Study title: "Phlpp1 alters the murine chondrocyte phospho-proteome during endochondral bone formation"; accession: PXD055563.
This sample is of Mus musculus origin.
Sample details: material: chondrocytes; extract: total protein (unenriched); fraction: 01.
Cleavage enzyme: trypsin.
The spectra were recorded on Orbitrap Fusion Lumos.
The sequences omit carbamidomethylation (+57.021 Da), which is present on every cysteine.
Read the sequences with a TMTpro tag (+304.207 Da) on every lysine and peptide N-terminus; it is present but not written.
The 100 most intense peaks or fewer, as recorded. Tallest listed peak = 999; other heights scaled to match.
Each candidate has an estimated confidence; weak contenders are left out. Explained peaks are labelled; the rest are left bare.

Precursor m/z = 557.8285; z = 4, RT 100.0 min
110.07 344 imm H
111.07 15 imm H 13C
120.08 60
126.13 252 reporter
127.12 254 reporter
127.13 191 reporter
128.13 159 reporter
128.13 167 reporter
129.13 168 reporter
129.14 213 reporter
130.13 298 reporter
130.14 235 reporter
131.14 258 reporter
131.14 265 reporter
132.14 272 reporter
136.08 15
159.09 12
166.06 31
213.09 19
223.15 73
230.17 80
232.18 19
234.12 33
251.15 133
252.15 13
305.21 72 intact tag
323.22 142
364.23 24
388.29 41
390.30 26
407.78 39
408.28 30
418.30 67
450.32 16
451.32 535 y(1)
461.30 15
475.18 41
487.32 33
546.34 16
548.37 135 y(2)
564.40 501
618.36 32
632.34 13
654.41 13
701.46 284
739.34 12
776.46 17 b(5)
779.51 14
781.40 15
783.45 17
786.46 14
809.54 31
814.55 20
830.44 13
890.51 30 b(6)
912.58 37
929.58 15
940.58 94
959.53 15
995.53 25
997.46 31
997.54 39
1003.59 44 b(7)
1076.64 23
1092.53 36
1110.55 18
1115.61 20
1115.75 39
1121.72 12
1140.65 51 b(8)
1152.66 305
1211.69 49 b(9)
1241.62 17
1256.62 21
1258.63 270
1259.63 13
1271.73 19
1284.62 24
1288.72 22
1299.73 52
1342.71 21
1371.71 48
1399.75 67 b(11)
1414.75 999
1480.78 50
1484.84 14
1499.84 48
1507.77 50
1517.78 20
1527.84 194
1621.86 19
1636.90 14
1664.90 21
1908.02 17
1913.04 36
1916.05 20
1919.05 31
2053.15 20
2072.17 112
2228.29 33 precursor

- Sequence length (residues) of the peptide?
  Peptide length = 16 residues.

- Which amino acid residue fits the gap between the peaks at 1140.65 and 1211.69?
  Delta = 71.04; match: alanine (A) (residue mass 71.04).

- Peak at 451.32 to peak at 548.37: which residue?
  The spacing comes out at 97.05. That corresponds to proline (P), residue mass 97.05.

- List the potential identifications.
  MVGLANLHAMGIAPPK
Estimated confidence: confident

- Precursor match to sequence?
  m/z calculated: 557.8280. Resulting error: +0.8 ppm.

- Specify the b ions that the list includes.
  b5, b6, b7, b8, b9 and b11.

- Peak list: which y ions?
  y1 and y2.

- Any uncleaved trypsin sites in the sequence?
  Missed sites: 0.